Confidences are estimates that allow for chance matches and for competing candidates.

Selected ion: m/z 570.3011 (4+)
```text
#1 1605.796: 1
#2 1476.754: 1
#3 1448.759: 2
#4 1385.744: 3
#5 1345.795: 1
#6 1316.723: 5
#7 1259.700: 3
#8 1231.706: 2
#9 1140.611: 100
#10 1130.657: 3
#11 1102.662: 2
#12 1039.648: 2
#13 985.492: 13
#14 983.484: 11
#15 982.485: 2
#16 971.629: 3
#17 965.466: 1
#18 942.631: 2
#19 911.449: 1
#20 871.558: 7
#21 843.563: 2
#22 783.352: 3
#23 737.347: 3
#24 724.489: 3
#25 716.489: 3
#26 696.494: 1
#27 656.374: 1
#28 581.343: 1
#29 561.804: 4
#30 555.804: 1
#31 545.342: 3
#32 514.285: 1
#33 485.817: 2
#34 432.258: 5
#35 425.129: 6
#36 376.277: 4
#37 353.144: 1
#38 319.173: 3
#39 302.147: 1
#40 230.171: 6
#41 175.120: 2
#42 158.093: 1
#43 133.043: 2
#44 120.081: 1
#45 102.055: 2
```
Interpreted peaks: 102.055 immonium E, 120.081 immonium F, 133.043 immonium C(cam), 158.093 y1-NH3, 175.120 y1, 230.171 intact tag, 302.147 y3-NH3, 319.173 y3, 432.258 y4, 485.817 b4^2, 545.342 y5, 656.374 y6-NH3, 696.494 a2, 724.489 b2, 843.563 a3, 871.558 b3, 1102.662 a5, 1130.657 b5, 1231.706 a6, 1259.700 b6, 1316.723 b7, 1448.759 a8, 1476.754 b8, 1605.796 b9
Possible peptides: {"[TMT6plex]-K[TMT6plex]HFVC[Carbamidomethyl]EGC[Carbamidomethyl]EQLLSGR": 0.99}
Chemical formula: C92[13C]8H162N26[15N]2O28S2
Theoretical neutral mass: 2277.1764 Da
Precursor mass error: -0.5 ppm
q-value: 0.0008

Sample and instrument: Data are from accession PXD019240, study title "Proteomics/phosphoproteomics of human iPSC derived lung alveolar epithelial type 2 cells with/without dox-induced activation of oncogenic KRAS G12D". The biological material was derived from Homo sapiens. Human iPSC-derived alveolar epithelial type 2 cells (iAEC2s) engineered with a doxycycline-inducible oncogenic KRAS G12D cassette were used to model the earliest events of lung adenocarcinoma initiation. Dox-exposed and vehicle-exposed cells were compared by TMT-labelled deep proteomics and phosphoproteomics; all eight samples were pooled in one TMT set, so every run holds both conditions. The protease used was trypsin. Data were collected on Q Exactive HF-X. The software merged each recognised isotope cluster into one peak at charge 1.